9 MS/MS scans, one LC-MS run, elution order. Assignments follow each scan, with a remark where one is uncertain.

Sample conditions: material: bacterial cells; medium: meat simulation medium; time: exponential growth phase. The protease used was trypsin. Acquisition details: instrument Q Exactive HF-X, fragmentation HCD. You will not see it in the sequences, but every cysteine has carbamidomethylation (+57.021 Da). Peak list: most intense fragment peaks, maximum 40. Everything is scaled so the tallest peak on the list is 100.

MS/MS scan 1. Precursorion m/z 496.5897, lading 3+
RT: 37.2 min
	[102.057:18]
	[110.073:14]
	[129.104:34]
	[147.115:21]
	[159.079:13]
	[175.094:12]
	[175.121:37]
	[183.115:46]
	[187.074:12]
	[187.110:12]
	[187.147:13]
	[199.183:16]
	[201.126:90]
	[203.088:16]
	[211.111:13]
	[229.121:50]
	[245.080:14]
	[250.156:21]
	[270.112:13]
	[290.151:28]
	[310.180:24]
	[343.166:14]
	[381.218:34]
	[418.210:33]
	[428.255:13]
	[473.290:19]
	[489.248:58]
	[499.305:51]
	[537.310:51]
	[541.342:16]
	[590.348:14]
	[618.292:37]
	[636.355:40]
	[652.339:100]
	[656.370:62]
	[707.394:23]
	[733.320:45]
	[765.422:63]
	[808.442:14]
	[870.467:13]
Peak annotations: 175.121 y1+ +R | 290.151 y2+ +D | 418.210 y3+ +Q | 489.248 y4+ +A | 618.292 y5+ +E | 733.320 y6+ +D | 428.255 b4+ | 541.342 b5+ +L | 656.370 b6+ +D | 870.467 b8+ +VD | 102.057 immonium E
Proposed sequence: KIDALDVDEAQDR, very strong, 99%
Modifications: none; Elemental formula: C61H102N18O25; Bonds covered: 9 of 12; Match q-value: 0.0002
Likely also present: EVIDGVAYK/2 at m/z 497.27, with 147.115 y1+ | 229.121 b2+ | 310.180 y2+ | 381.218 y3+ | 537.310 y5+ | 652.339 y6+ | 765.422 y7+

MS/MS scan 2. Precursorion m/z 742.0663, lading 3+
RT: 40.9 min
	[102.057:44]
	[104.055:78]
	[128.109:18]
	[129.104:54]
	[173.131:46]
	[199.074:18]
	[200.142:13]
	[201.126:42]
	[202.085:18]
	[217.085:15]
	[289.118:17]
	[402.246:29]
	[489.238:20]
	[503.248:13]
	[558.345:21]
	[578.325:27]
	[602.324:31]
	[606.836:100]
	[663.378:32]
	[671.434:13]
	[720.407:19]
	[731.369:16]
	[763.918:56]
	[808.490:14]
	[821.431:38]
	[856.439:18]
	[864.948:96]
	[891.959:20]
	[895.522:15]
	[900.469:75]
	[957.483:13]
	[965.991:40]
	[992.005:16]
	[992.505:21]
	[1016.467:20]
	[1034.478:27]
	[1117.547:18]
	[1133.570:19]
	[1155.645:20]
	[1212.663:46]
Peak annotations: 1133.570 y11+ | 992.005 y18++ | 104.055 immonium M | 992.505 y18++ M+1
Proposed sequence: IKLETSYQKPTVMSDDAGLK, weak, 60%

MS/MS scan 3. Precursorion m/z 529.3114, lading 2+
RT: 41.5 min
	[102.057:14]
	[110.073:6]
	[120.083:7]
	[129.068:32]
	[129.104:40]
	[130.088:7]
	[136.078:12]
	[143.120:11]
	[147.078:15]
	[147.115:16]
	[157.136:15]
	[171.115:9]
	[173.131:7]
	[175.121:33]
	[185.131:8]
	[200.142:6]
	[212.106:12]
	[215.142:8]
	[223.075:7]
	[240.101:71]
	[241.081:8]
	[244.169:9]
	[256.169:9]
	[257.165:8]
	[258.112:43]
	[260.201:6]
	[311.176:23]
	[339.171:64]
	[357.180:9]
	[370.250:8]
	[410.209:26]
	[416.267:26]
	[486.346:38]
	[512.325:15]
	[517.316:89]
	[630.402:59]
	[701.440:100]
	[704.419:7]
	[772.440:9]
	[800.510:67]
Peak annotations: 175.121 y1+ +R | 416.267 y4+ +GLA | 517.316 y5+ +T | 630.402 y6+ +I | 701.440 y7+ +A | 800.510 y8+ +V | 258.112 b2+ +EQ | 357.180 b3+ +V | 240.101 b2-H2O+ | 339.171 b3-H2O+ | 410.209 b4-H2O+ | 102.057 a1+ | 143.120 internal VA-CO | 157.136 internal AI-CO | 171.115 internal VA | 185.131 internal AI | 215.142 internal IT
Proposed sequence: EQVAITGLAR, very strong, 99%
Modifications: none; Elemental formula: C45H80N14O15; Bonds covered: 6 of 9; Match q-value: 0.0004; Taxon: Carnobacterium maltaromaticum

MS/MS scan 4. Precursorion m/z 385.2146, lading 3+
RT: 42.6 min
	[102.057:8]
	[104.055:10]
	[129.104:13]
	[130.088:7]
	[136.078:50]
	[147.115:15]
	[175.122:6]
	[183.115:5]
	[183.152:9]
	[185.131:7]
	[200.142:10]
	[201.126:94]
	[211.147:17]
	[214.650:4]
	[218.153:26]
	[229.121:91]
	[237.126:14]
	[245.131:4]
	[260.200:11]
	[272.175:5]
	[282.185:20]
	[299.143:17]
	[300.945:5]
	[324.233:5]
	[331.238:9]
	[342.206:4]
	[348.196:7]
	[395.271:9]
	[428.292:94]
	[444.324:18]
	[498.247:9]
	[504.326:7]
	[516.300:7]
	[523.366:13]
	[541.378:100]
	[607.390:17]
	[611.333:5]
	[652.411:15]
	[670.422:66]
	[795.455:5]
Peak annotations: 175.122 y1+ +R | 498.247 y4+ +AHD | 611.333 y5+ +I | 795.455 y7+ +AL | 104.055 immonium M
Proposed sequence: MNIALIAHDR, moderate, 70%

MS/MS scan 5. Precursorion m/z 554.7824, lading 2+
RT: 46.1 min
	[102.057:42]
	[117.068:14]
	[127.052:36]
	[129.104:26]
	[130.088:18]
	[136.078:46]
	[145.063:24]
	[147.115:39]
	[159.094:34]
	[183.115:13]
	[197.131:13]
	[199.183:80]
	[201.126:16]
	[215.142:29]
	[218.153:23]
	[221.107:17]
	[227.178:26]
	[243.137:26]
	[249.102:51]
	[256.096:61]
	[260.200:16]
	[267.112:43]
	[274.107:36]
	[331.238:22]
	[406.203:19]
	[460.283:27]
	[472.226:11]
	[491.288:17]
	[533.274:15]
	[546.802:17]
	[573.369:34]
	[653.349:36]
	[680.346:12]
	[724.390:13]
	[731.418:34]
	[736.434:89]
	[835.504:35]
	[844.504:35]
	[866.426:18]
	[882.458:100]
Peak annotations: 218.153 y2+ +KA | 533.274 y6+ | 680.346 y7+ +F | 866.426 y8+ +W | 243.137 b2+ +IE | 201.126 y2-NH3+ | 215.142 a2+ | 102.057 immonium E | 159.094 immonium W
Proposed sequence: IEWFGSNGKA, strong, 90%
Modifications: none; Elemental formula: C51H73N13O15; Bonds covered: 4 of 9; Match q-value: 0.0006

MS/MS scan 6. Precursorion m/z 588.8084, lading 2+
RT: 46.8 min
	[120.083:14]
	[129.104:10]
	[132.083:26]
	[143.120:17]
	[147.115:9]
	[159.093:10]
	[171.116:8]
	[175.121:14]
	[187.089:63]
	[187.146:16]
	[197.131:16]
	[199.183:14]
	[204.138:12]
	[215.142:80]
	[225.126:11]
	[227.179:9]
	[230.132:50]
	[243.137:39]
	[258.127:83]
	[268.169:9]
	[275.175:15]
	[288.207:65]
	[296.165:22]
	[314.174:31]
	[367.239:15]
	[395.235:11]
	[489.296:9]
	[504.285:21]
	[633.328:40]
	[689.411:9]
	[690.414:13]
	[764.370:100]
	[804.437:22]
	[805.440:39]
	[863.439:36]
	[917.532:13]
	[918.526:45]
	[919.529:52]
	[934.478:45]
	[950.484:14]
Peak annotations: 175.121 y1+ +R | 288.207 y2+ +L | 504.285 y4+ +TD | 633.328 y5+ +E | 764.370 y6+ +M | 863.439 y7+ +V | 934.478 y8+ +A | 243.137 b2+ +EL | 314.174 b3+ +A | 225.126 b2-H2O+ | 296.165 b3-H2O+ | 395.235 b4-H2O+ | 215.142 a2+ | 143.120 internal AV-CO | 171.116 internal AV
Proposed sequence: ELAVMETDLR, very strong, 99%
Modifications: none; Elemental formula: C49H85N13O18S; Bonds covered: 7 of 9; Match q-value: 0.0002

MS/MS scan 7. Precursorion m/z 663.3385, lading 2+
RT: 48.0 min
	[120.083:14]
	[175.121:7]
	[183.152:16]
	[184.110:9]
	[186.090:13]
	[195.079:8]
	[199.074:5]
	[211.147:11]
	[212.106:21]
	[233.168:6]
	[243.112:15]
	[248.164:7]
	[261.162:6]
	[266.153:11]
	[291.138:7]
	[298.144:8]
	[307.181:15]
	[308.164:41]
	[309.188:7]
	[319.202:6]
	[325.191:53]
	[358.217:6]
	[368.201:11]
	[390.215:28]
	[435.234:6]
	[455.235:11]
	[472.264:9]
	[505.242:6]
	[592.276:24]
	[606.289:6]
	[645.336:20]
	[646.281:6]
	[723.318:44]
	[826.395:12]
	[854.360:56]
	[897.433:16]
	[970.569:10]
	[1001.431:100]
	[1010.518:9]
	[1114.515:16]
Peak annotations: 175.121 y1+ +R | 826.395 y6+ | 897.433 y7+ +A | 1010.518 y8+ +L | 199.074 b2-H2O+ | 298.144 b3-H2O+
Proposed sequence: ESVLANYTWSR, strong, 90%
Modifications: none; Elemental formula: C59H88N16O19; Bonds covered: 4 of 10; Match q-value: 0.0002

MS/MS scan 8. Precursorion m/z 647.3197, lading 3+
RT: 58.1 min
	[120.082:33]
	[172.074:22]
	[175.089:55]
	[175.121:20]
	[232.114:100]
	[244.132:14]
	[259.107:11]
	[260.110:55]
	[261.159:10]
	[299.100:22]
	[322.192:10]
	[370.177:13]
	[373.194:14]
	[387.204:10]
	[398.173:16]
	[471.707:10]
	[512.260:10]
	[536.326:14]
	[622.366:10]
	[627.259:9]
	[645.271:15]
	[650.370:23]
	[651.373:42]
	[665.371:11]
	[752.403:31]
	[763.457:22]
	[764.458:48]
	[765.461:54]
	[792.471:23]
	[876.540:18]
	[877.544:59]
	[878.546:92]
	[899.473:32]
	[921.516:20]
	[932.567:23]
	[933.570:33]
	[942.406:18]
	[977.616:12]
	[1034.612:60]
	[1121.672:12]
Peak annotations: 175.121 y1+ +R | 536.326 y4+ +FLT | 665.371 y5+ +E | 752.403 y6+ +S | 899.473 y7+ +F | 645.271 b6+ | 942.406 b9+ +PEA | 471.707 b9++ | 627.259 b6-H2O+ | 120.082 immonium F
Proposed sequence: EGHYSAPEAVFSEFLTR, strong, 90%
Modifications: none; Elemental formula: C88H126N22O28; Bonds covered: 7 of 16; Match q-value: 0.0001; Taxon: Carnobacterium maltaromaticum
Likely also present: GNSGVILSQIFR/2 at m/z 645.87, with 172.074 b2+ | 259.107 b3+ | 322.192 y2+ | 650.370 y5+ | 763.457 y6+ | 876.540 y7+

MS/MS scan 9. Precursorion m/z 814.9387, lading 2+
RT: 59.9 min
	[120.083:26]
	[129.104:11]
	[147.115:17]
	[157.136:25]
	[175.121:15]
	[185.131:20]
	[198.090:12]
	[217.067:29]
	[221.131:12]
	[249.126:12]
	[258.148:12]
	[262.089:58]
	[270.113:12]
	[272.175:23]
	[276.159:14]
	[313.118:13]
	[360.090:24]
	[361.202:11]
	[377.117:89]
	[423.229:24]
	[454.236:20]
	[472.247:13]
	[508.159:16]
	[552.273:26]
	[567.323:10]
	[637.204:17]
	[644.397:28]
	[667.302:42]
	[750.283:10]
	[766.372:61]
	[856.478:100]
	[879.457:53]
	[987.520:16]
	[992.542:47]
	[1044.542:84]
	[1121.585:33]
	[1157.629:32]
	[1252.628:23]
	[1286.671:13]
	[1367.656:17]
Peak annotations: 175.121 y1+ +R | 361.202 y2+ +W | 644.397 y5+ +ALV | 856.478 y7+ +PD | 987.520 y8+ +M | 1044.542 y9+ +G | 1157.629 y10+ +L | 1286.671 y11+ +E | 185.131 b2+ +AL | 472.247 b5+ +GTE | 454.236 b5-H2O+ | 567.323 b6-H2O+ | 157.136 a2+
Proposed sequence: ALGTELGMPDALVWR, very strong, 99%
Modifications: none; Elemental formula: C73H117N19O21S; Bonds covered: 9 of 14; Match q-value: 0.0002; Taxon: Carnobacterium maltaromaticum
Likely also present: M[+15.9949]NDMELIVDEFEK/2 at m/z 814.87, with 147.115 y1+ | 262.089 b2+ | 276.159 y2+ | 377.117 b3+ | 423.229 y3+ | 508.159 b4+ | 552.273 y4+ | 637.204 b5+ | 667.302 y5+ | 766.372 y6+ | 879.457 y7+ | 992.542 y8+ | 1121.585 y9+ | 1252.628 y10+ | 1367.656 y11+